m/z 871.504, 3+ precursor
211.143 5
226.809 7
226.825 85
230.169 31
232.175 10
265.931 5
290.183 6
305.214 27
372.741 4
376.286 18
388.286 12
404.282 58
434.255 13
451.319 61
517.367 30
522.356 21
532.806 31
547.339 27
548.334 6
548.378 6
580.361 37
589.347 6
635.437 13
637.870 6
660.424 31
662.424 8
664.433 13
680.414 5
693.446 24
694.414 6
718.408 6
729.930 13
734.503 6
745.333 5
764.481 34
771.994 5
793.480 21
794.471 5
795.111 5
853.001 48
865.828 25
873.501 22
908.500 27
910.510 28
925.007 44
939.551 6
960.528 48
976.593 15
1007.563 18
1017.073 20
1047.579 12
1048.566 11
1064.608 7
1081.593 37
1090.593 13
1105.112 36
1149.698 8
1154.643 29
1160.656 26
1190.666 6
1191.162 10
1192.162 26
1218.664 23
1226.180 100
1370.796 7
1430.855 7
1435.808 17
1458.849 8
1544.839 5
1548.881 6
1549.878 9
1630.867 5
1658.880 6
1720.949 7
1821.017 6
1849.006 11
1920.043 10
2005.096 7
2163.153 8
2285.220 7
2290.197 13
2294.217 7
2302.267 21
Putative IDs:
- [+304.2071]-VLFEDRLPLAFNEALEK[+304.2071] (high)
Monoisotopic mass: 2611.4871 Da
Matched intensity: 59%
Protein: Ppx protein (ppx, Q6MMU8)
Location: 51-67
Protein's organism: Bdellovibrio bacteriovorus
Observed mass: 2611.490 Da
Residues whose order the peaks leave open: N12-E13
Fragment assignments:
m/z 211.143: int LP
m/z 305.214: intact tag
m/z 376.286: a1
m/z 404.282: b1
m/z 451.319: y1
m/z 517.367: b2
m/z 532.806: b6++
m/z 580.361: y2
m/z 589.347: b7++
m/z 637.870: b8++
m/z 664.433: b3
m/z 693.446: y3
m/z 694.414: b9++
m/z 718.408: y10++
m/z 729.930: b10++
m/z 764.481: y4
m/z 793.480: b4
m/z 794.471: b11-H2O++
m/z 853.001: y12++
m/z 865.828: prec-NH3+++
m/z 908.500: b5
m/z 910.510: y13++
m/z 925.007: b13++
m/z 960.528: b14++
m/z 1007.563: y6
m/z 1017.073: b15++
m/z 1047.579: b6-NH3
m/z 1048.566: y15++
m/z 1064.608: b6
m/z 1081.593: b16++
m/z 1105.112: y16++
m/z 1154.643: y7
m/z 1160.656: b7-NH3
m/z 1370.796: b9-NH3
m/z 1430.855: a10
m/z 1435.808: y10
m/z 1458.849: b10
m/z 1548.881: y11
m/z 1549.878: y11 isotope
m/z 1821.017: a13
m/z 1849.006: b13
m/z 1920.043: b14

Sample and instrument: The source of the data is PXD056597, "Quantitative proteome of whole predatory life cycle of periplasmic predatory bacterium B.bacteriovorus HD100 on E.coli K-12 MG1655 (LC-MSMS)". The sample was obtained from Bdellovibrio bacteriovorus HD100. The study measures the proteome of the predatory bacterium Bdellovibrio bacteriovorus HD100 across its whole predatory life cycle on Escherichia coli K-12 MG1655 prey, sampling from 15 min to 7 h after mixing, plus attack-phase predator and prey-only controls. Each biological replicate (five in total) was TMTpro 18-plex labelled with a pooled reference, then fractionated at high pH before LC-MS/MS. The sample: strain: HD100 and K-12 MG1655; material: cell pellet; genotype: wild type; medium: Ca/HEPES buffer. The protease used was trypsin. Mass spectrometer: Orbitrap Fusion Lumos.